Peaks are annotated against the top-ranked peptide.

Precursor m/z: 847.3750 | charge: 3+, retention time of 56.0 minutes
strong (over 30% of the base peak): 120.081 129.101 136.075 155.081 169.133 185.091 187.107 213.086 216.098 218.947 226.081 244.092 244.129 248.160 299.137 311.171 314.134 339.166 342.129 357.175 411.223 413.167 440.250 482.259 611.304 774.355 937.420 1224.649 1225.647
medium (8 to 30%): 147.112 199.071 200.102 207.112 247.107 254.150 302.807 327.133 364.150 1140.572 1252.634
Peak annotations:
* 120.081 = imm. F
* 129.101 = y1-H2O+
* 136.075 = imm. Y
* 147.112 = y1+
* 185.091 = int(PD-CO)
* 200.102 = int(AQ)
* 213.086 = int(PD)
* 216.098 = a2+
* 226.081 = b2-H2O+
* 244.092 = b2+
* 248.160 = y2+
* 299.137 = int(YY-CO)
* 314.134 = int(TPD)
* 327.133 = int(YY)
* 339.166 = b3-H2O+
* 342.129 = int(PDE)
* 357.175 = b3+
* 364.150 = int(YEA)
* 411.223 = y3+
* 413.167 = int(PDEA)
* 482.259 = y4+
* 611.304 = y5+
* 774.355 = y6+
* 937.420 = y7+
Rank 1: ENLAGSDGFTPDEAAQYYEAYTK
Posterior probability: 0.90
Chemical formula: C112H158N26O42; Explained intensity: 67%; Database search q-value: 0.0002; Order not shown by the fragments: E1-N2, A4-Q16

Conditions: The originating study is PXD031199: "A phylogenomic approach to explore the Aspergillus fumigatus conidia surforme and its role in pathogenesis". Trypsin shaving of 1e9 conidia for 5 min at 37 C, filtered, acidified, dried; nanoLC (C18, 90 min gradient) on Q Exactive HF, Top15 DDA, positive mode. The proteins were cleaved with trypsin. The data come from Q Exactive HF.